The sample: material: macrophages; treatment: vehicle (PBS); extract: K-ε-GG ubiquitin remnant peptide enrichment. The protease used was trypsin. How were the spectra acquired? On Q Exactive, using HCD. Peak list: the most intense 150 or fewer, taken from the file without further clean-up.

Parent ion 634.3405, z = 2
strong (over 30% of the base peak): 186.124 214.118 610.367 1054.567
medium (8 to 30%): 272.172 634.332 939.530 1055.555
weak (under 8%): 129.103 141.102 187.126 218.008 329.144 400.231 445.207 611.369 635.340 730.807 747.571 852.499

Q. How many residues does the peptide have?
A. Length: 10 residues.

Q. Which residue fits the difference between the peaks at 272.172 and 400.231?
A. Observed 128.059, residue mass 128.059, matched to glutamine (Q).

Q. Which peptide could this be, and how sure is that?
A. NVDSK(gg)PLQPR (0.99)

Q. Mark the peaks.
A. 186.124 (a(2)); 187.126 (a(2) 13C); 214.118 (b(2)); 272.172 (y(2)); 329.144 (b(3)); 400.231 (y(3)); 445.207 (int. DSK(gg)); 610.367 (y(5)); 611.369 (y(5) 13C); 852.499 (y(6)); 939.530 (y(7)); 1054.567 (y(8))